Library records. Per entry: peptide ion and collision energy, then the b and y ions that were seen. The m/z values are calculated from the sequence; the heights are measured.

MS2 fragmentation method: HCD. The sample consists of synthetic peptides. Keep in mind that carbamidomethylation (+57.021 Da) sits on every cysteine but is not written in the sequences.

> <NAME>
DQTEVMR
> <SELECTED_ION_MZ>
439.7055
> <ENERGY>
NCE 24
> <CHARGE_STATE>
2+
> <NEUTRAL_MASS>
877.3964
peak_mz & height & Annotation \\
175.119 & 15 & y1 \\
244.093 & 45 & b2 \\
306.159 & 13 & y2 \\
405.228 & 17 & y3 \\
534.270 & 35 & y4 \\
635.318 & 100 & y5 \\

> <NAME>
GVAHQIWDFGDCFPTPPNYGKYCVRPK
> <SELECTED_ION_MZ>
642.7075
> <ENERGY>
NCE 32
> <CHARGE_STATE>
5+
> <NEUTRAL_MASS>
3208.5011
peak_mz & height & Annotation \\
147.113 & 3 & y1 \\
157.097 & 5 & b2 \\
167.117 & 1 & y4 3+ \\
228.134 & 2 & b3 \\
244.166 & 3 & y2 \\
365.193 & 4 & b4 \\
396.711 & 5 & b7 2+ \\
400.267 & 3 & y3 \\
411.718 & 5 & y6 2+ \\
454.225 & 7 & b8 2+ \\
461.240 & 6 & y11 3+ \\
493.252 & 13 & b5 \\
493.591 & 41 & y12 3+ \\
499.335 & 2 & y4 \\
504.276 & 3 & y8 2+ \\
527.759 & 4 & b9 2+ \\
556.270 & 7 & b10 2+ \\
559.624 & 3 & y14 3+ \\
585.808 & 4 & y9 2+ \\
606.336 & 29 & b6 \\
613.783 & 3 & b11 2+ \\
642.830 & 27 & y10 2+ \\
659.366 & 6 & y5 \\
691.356 & 33 & y11 2+ \\
693.798 & 3 & b12 2+ \\
739.882 & 100 & y12 2+ \\
767.333 & 2 & b13 2+ \\
790.406 & 8 & y13 2+ \\
792.415 & 7 & b7 \\
822.429 & 16 & y6 \\
838.932 & 16 & y14 2+ \\
907.442 & 14 & b8 \\
912.467 & 3 & y15 2+ \\
950.524 & 6 & y7 \\
1007.545 & 5 & y8 \\
1054.510 & 4 & b9 \\
1111.532 & 2 & b10 \\
1170.609 & 2 & y9 \\
1226.559 & 3 & b11 \\
1381.704 & 5 & y11 \\

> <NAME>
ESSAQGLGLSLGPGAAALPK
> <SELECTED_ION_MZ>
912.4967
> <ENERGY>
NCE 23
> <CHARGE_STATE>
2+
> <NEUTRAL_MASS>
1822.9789
peak_mz & height & Annotation \\
147.113 & 11 & y1 \\
244.166 & 96 & y2 \\
304.114 & 6 & b3 \\
357.250 & 27 & y3 \\
375.151 & 5 & b4 \\
428.287 & 10 & y4 \\
499.324 & 15 & y5 \\
503.210 & 19 & b5 \\
560.231 & 9 & b6 \\
673.315 & 31 & b7 \\
724.435 & 38 & y8 \\
725.425 & 26 & y16 2+ \\
760.943 & 5 & y17 2+ \\
781.457 & 100 & y9 \\
843.421 & 30 & b9 \\
894.541 & 50 & y10 \\
930.453 & 17 & b10 \\
981.573 & 79 & y11 \\
1043.537 & 13 & b11 \\
1094.657 & 18 & y12 \\
1100.558 & 12 & b12 \\
1151.678 & 88 & y13 \\
1264.762 & 14 & y14 \\
1321.784 & 38 & y15 \\
1449.842 & 9 & y16 \\
1580.828 & 16 & b18 \\

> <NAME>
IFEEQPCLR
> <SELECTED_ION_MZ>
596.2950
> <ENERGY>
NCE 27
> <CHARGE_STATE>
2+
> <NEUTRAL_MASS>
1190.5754
peak_mz & height & Annotation \\
175.119 & 6 & y1 \\
261.160 & 54 & b2 \\
273.147 & 3 & y4 2+ \\
288.203 & 2 & y2 \\
337.176 & 1 & y5 2+ \\
390.202 & 15 & b3 \\
401.697 & 1 & y6 2+ \\
448.234 & 3 & y3 \\
466.219 & 2 & y7 2+ \\
519.245 & 8 & b4 \\
539.753 & 15 & y8 2+ \\
545.286 & 100 & y4 \\
647.304 & 6 & b5 \\
673.345 & 29 & y5 \\
744.356 & 1 & b6 \\
802.388 & 39 & y6 \\
904.387 & 1 & b7 \\
931.430 & 84 & y7 \\
1017.471 & 1 & b8 \\
1078.499 & 20 & y8 \\

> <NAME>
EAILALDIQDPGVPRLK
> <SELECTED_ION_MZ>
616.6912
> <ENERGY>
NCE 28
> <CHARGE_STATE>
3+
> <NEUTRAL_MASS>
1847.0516
peak_mz & height & Annotation \\
147.113 & 2 & y1 \\
201.087 & 34 & b2 \\
257.179 & 2 & y4 2+ \\
260.197 & 1 & y2 \\
314.171 & 21 & b3 \\
383.750 & 23 & y7 2+ \\
416.298 & 1 & y3 \\
427.255 & 4 & b4 \\
441.264 & 3 & y8 2+ \\
498.292 & 5 & b5 \\
505.293 & 6 & y9 2+ \\
513.351 & 41 & y4 \\
561.835 & 19 & y10 2+ \\
611.376 & 2 & b6 \\
612.419 & 2 & y5 \\
619.349 & 34 & y11 2+ \\
669.441 & 4 & y6 \\
675.891 & 65 & y12 2+ \\
711.409 & 97 & y13 2+ \\
726.403 & 3 & b7 \\
766.493 & 100 & y7 \\
767.951 & 62 & y14 2+ \\
824.493 & 19 & y15 2+ \\
860.012 & 2 & y16 2+ \\
881.520 & 15 & y8 \\
1009.579 & 11 & y9 \\
1122.663 & 3 & y10 \\
1237.690 & 3 & y11 \\
1350.774 & 1 & y12 \\

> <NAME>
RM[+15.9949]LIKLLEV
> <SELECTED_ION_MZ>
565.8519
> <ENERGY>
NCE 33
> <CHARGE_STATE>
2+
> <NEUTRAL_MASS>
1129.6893
peak_mz & height & Annotation \\
118.086 & 27 & y1 \\
247.129 & 23 & y2 \\
386.249 & 63 & b6 2+ \\
417.228 & 15 & b3 \\
442.791 & 45 & b7 2+ \\
507.312 & 14 & b8 2+ \\
530.312 & 100 & b4 \\
658.407 & 58 & b5 \\
771.491 & 64 & b6 \\
884.575 & 22 & b7 \\

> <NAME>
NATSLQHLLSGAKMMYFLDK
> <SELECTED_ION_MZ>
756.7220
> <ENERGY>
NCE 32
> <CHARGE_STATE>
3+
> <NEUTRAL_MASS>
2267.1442
peak_mz & height & Annotation \\
147.113 & 50 & y1 \\
186.087 & 100 & b2 \\
262.140 & 66 & y2 \\
287.135 & 26 & b3 \\
375.224 & 32 & y3 \\
522.292 & 27 & y4 \\
538.269 & 12 & y8 2+ \\
602.299 & 3 & y10 2+ \\
645.815 & 11 & y11 2+ \\
685.356 & 30 & y5 \\
702.357 & 13 & y12 2+ \\
752.369 & 14 & b7 \\
758.899 & 19 & y13 2+ \\
816.396 & 38 & y6 \\
827.428 & 73 & y14 2+ \\
865.453 & 20 & b8 \\
891.458 & 36 & y15 2+ \\
947.437 & 44 & y7 \\
948.000 & 30 & y16 2+ \\
991.516 & 84 & y17 2+ \\
1042.039 & 89 & y18 2+ \\
1075.531 & 15 & y8 \\
1077.558 & 14 & y19 2+ \\
1193.627 & 7 & b12 \\
1203.590 & 24 & y10 \\
1290.622 & 37 & y11 \\
1403.706 & 33 & y12 \\
1516.790 & 7 & y13 \\

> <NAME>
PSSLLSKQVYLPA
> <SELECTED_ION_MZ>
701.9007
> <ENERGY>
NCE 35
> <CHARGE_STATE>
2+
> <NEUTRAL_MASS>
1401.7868
peak_mz & height & Annotation \\
185.092 & 6 & b2 \\
187.108 & 100 & y2 \\
272.124 & 8 & b3 \\
300.192 & 4 & y3 \\
357.213 & 6 & b7 2+ \\
385.208 & 11 & b4 \\
421.243 & 2 & b8 2+ \\
470.777 & 1 & b9 2+ \\
498.292 & 7 & b5 \\
566.342 & 1 & y10 2+ \\
585.324 & 3 & b6 \\
713.419 & 4 & b7 \\
841.478 & 6 & b8 \\
905.509 & 1 & y8 \\
940.546 & 6 & b9 \\
1103.609 & 4 & b10 \\
1216.694 & 2 & b11 \\

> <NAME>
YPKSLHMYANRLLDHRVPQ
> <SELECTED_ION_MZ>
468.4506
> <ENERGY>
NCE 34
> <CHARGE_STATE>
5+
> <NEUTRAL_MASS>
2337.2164
peak_mz & height & Annotation \\
147.076 & 39 & y1 \\
195.113 & 3 & b3 2+ \\
244.129 & 65 & y2 \\
261.123 & 8 & b2 \\
295.171 & 3 & b5 2+ \\
318.682 & 16 & y5 2+ \\
343.198 & 7 & y3 \\
363.700 & 9 & b6 2+ \\
389.218 & 3 & b3 \\
429.221 & 10 & b7 2+ \\
454.564 & 3 & b11 3+ \\
476.250 & 5 & b4 \\
499.299 & 19 & y4 \\
538.284 & 5 & y13 3+ \\
568.296 & 7 & b14 3+ \\
583.970 & 28 & y14 3+ \\
624.352 & 8 & y10 2+ \\
636.358 & 100 & y5 \\
650.676 & 22 & y16 3+ \\
659.871 & 37 & y11 2+ \\
693.374 & 22 & y17 3+ \\
726.393 & 9 & b6 \\
741.402 & 65 & y12 2+ \\
751.385 & 4 & y6 \\
806.922 & 44 & y13 2+ \\
875.452 & 14 & y14 2+ \\
975.510 & 6 & y16 2+ \\

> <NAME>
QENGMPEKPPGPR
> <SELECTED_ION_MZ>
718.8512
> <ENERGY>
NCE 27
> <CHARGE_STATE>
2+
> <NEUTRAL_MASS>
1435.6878
peak_mz & height & Annotation \\
258.108 & 6 & b2 \\
429.173 & 5 & b4 \\
523.299 & 61 & y5 \\
560.213 & 8 & b5 \\
590.301 & 19 & y11 2+ \\
651.394 & 6 & y6 \\
786.309 & 5 & b7 \\
877.489 & 100 & y8 \\
1008.530 & 5 & y9 \\
1065.551 & 14 & y10 \\
1179.594 & 8 & y11 \\